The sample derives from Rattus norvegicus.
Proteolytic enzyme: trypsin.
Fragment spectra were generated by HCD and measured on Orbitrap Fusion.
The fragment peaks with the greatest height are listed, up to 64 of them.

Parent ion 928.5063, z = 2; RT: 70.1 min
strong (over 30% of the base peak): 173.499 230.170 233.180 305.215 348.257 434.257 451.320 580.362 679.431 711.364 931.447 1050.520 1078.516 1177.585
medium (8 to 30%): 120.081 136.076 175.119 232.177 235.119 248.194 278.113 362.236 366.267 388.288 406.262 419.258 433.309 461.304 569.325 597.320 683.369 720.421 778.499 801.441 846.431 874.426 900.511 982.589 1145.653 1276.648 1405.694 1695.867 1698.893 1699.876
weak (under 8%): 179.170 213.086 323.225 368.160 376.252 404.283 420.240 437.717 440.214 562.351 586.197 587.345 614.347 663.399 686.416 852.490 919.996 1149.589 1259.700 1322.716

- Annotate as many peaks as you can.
  - y1 +K[+304.2071], 451.320
- y2 +E, 580.362
- y3 +V, 679.431
- y4 +V, 778.499
- y6 +GF, 982.589
- y7 +Y, 1145.653
- y8 +N, 1259.700
- b1 +[+304.2071]-E, 434.257
- b2 +Y, 597.320
- b3 +N, 711.364
- b4 +Y, 874.426
- b5 +G, 931.447
- b6 +F, 1078.516
- b7 +V, 1177.585
- b8 +V, 1276.648
- b9 +E, 1405.694
- y1-H2O, 433.309
- y2-H2O, 562.351
- a1, 406.262
- a2, 569.325
- a3, 683.369
- a4, 846.431
- a6, 1050.520
- a7, 1149.589
- p-NH3++, 919.996
- internal YN, 278.113
- internal YGF, 368.160
- Imm-F, 120.081
- Imm-Y, 136.076
- cleaved tag, 305.215

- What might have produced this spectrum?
  [+304.2071]-EYNYGFVVEK[+304.2071]
ID confidence: near certain

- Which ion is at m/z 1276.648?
  mz=1276.648; ion=b8; description=the first 8 residues (EYNYGFVV), charge 1+

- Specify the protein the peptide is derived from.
  Multivesicular body subunit 12A (Mvb12a, Q6P777), residues 251 to 260 (not unique: other genes encoding it, 1).

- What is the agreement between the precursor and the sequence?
  The calculated m/z is 928.5079, so the error is -1.7 ppm.